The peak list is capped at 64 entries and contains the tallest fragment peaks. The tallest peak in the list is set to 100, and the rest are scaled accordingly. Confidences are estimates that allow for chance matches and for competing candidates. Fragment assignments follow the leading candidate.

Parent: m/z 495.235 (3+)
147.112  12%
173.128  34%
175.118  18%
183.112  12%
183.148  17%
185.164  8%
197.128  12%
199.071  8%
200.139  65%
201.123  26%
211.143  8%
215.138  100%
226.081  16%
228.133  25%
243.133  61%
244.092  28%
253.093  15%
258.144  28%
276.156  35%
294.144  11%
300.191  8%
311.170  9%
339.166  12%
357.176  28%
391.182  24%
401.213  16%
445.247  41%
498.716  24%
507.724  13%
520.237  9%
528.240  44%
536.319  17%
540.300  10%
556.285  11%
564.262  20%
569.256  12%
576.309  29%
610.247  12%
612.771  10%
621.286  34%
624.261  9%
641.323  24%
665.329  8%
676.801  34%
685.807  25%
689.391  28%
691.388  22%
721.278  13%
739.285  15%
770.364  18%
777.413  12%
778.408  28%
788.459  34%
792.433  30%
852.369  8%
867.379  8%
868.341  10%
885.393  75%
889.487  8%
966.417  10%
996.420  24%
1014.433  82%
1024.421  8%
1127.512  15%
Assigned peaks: y1 (147.11), y2 (276.16), y3 (391.18), y4 (528.24), y5 (641.32), y6 (770.36), y7 (885.39), y8 (1014.43), y8^2+ (507.72), y9 (1127.51), y9^2+ (564.26), y10^2+ (621.29), y11^2+ (685.81), b2 (243.13), b3 (357.18), y2-H2O (258.14), y7-H2O (867.38), y8-H2O (996.42), y8-H2O^2+ (498.72), y10-NH3^2+ (612.77), y11-H2O^2+ (676.80), b3-H2O (339.17), a2 (215.14), internal-NL-CO (200.14), internal-EN-H2O (226.08), internal-NL (228.13), internal-EN (244.09), internal-HD (253.09)
Interpretation: IENLEDELHDEK
Conf.: high, 99%
Modifications: none | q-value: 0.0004 | Order not fixed by the main ion series: none

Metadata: Taxon: Arabidopsis thaliana. The peptides come from proteins digested with trypsin.